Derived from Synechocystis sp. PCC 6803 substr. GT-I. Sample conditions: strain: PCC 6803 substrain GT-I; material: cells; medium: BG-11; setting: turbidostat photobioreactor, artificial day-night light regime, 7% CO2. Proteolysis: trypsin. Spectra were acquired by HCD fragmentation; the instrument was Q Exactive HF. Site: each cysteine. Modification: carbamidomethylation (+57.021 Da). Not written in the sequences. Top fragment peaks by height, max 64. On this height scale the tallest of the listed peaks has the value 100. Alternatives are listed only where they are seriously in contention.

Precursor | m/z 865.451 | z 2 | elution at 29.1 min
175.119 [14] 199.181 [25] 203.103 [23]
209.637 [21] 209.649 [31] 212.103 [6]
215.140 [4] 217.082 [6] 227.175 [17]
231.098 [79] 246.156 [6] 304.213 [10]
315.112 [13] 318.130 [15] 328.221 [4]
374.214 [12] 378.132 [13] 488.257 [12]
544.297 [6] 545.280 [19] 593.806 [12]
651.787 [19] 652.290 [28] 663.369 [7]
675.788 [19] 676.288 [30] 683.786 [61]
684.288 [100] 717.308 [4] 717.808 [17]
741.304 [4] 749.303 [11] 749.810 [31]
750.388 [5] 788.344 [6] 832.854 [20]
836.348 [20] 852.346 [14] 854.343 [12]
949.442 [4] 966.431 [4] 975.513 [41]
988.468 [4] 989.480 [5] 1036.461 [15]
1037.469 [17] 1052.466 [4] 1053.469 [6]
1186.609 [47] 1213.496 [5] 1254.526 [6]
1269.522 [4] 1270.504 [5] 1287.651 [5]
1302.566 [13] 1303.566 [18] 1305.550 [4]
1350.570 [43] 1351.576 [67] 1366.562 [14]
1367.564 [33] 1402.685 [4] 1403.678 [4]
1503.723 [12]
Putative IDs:
1) LITDTPNPQSTSTVQK (firm)
Elemental formula: C73H124N20O28; Intensity explained: 19%; Bonds covered: 8 of 15; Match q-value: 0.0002; From protein: NADH:ubiquinone reductase (non-electrogenic) (ndh, P73739); Residues: 425-440; Taxon: Synechocystis sp.
Peak labels:
1186.609: y11
975.513: y9
199.181: a2
545.280: y10++
227.175: b2
593.806: y11++
488.257: y9++
1503.723: y14
663.369: y6
544.297: b5
750.388: y7
1287.651: y12
1403.678: y13 M+1
1402.685: y13
328.221: b3
Another precursor seems to contribute: TEM(ox)PGCSLCMGNQAR/2 at m/z 864.35, with y1 175.119, b2 231.098, y2 246.156, y3 374.214, b3 378.132, y7 836.348, y9 1036.461, y12 1350.570